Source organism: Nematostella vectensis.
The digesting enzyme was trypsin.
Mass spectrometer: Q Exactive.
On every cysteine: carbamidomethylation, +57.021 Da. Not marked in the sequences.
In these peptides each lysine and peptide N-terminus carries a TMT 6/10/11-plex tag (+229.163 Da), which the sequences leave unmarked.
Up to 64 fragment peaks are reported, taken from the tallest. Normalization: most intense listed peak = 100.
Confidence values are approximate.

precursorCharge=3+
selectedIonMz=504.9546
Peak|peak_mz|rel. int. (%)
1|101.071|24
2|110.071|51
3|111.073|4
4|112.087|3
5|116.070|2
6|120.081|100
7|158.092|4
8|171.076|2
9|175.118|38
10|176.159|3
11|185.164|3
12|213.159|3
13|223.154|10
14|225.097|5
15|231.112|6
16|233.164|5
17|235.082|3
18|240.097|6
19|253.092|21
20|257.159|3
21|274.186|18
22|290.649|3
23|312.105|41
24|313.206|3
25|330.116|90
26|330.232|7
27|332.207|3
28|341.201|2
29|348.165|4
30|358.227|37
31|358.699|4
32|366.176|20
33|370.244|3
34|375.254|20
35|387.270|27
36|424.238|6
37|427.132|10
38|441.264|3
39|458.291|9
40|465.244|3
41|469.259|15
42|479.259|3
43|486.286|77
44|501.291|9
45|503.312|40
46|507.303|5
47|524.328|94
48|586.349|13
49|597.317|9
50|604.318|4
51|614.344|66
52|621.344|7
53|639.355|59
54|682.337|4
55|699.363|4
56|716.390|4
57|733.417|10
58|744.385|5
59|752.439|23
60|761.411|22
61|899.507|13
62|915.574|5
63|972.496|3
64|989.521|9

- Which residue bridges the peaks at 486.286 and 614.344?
  A difference of 128.058 is observed; it matches glutamine (Q), residue mass 128.059.

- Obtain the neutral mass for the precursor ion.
  1511.842 Da, obtained as 3 × (m/z − 1.00728).

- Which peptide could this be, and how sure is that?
  QQQFIDHIVR 0.99

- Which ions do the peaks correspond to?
  - 175.118: y_1 +R
- 274.186: y_2 +V
- 387.270: y_3 +I
- 524.328: y_4 +H
- 639.355: y_5 +D
- 752.439: y_6 +I
- 899.507: y_7 +F
- 358.227: b_1 +Q
- 486.286: b_2 +Q
- 614.344: b_3 +Q
- 761.411: b_4 +F
- 989.521: b_6 +ID
- 158.092: y_1-NH3
- 257.159: y_2-NH3
- 370.244: y_3-NH3
- 507.303: y_4-NH3
- 621.344: y_5-H2O
- 469.259: b_2-NH3
- 597.317: b_3-NH3
- 744.385: b_4-NH3
- 972.496: b_6-NH3
- 330.232: a_1
- 458.291: a_2
- 586.349: a_3
- 733.417: a_4
- 185.164: internal IV-CO
- 213.159: internal IV
- 225.097: internal DH-CO
- 253.092: internal DH
- 366.176: internal IDH
- 465.244: internal DHIV
- 479.259: internal IDHI
- 101.071: immonium Q
- 110.071: immonium H
- 112.087: immonium R-NH3
- 120.081: immonium F
- 111.073: immonium H isotope

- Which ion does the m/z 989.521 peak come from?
  m/z 989.521 is assigned as b_6, that is, the first 6 residues (QQQFID), charge 1+.

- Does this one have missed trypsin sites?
  No site was missed.

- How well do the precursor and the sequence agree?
  Compared with the calculated m/z (504.9543), the error amounts to +0.5 ppm.